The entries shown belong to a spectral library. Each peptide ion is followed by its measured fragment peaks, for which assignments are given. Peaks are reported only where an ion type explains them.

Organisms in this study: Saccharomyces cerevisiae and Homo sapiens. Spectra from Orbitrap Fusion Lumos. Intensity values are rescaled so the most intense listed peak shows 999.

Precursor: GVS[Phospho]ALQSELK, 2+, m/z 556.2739
129.1026: 184 [a2],
130.0867: 62 [y1-NH3],
147.1133: 102 [y1],
157.0974: 70 [b2],
226.1193: 670 [b3-H3PO4],
260.1980: 101 [y2],
296.1022: 134 [a3],
297.1567: 158 [b4-H3PO4],
324.0968: 557 [b3],
395.1339: 58 [b4],
507.2864: 265 [parent-H3PO4++],
717.4163: 343 [y6],
754.3765: 46 [b8-H3PO4],
788.4535: 999 [y7]
How sure: 99%

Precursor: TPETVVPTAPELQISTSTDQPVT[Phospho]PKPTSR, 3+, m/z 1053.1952
171.1134: 94 [a2],
199.1084: 210 [b2],
227.1034: 240 [PE internal],
310.1410: 226 [b3-H2O],
328.1516: 291 [b3],
340.1881: 84 [PEL internal],
411.1892: 315 [b4-H2O],
427.2207: 156 [PETV internal],
429.1998: 294 [b4],
460.2532: 485 [y4],
468.2471: 181 [PELQ internal],
496.2420: 86 [PTAPE internal],
500.2735: 179 [a5],
510.2579: 561 [b5-H2O],
526.2897: 97 [PETVV internal],
528.2689: 383 [b5],
531.7737: 80 [y9++],
581.3328: 142 [PELQI internal],
587.2920: 63 [y10-NH3++],
599.3432: 99 [a6],
609.3272: 325 [b6-H2O],
627.3375: 322 [b6],
685.4014: 999 [y6],
768.4385: 208 [y7-H3PO4],
878.4637: 60 [b9-H2O],
896.4767: 103 [b9],
964.5609: 211 [y9-H3PO4],
1062.5387: 200 [y9],
1082.5704: 198 [y20-H3PO4++],
1092.6190: 149 [y10-H3PO4],
1122.5667: 65 [b11],
1131.5603: 114 [y20++],
1173.5758: 150 [y10-NH3],
1217.1385: 539 [y23-H3PO4++],
1266.1279: 317 [y23++],
1315.6617: 101 [y24++],
1395.7277: 88 [y13-H3PO4],
1493.7040: 61 [y13],
1496.7715: 65 [y14-H3PO4],
1497.7750: 69 [y14-H3PO4 isotope],
1583.8071: 228 [y15-H3PO4],
1681.7854: 147 [y15],
1696.8910: 101 [y16-H3PO4],
1794.8739: 62 [y16],
1824.9506: 66 [y17-H3PO4]
How sure: 99%

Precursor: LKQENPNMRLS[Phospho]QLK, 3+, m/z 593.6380
147.1132: 190 [y1],
225.1603: 72 [b2-NH3],
242.1870: 272 [b2],
260.1976: 42 [y2],
354.1417: 47 [QEN-H2O internal],
370.2460: 118 [b3],
372.1520: 48 [QEN internal],
534.8049: 228 [y9-H3PO4++],
535.2606: 77 [y8++],
555.9457: 143 [y13+++],
560.9815: 436 [parent-H3PO4+++],
570.3628: 41 [y5-H3PO4],
583.7962: 61 [y9++],
591.8267: 240 [y10-H3PO4++],
640.8158: 43 [y10++],
647.3387: 137 [b11-H3PO4++],
656.3471: 344 [y11-H3PO4++],
696.3285: 56 [b11++],
711.3707: 422 [b12-H3PO4++],
720.3760: 999 [y12-H3PO4++],
760.3568: 71 [b12++],
760.8533: 253 [y12-NH3++],
767.9123: 41 [b13-H3PO4++],
769.3642: 79 [y12++],
784.4229: 141 [y13-H3PO4++],
1068.6002: 158 [y9-H3PO4],
1166.5820: 44 [y9],
1182.6415: 68 [y10-H3PO4]
How sure: 99%

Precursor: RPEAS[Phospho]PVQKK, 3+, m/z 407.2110
129.1025: 999 [y1-H2O],
130.0865: 244 [y1-NH3],
147.1132: 364 [y1],
254.1619: 514 [b2],
257.1978: 77 [y2-H2O],
275.2086: 215 [y2],
300.1986: 154 [y5++],
310.6624: 314 [b6-H3PO4++],
334.7090: 87 [y6-H3PO4++],
365.1945: 82 [b3-H2O],
374.5538: 727 [parent-H3PO4+++],
383.2053: 384 [b3],
385.2572: 285 [y3-H2O],
386.2411: 301 [y3-NH3],
403.2679: 255 [y3],
426.2471: 94 [a4],
454.2433: 124 [b4],
483.2738: 89 [y9-H3PO4++],
502.3368: 486 [y4],
523.2642: 393 [b5-H3PO4],
847.4440: 100 [b8-H3PO4]
How sure: 99%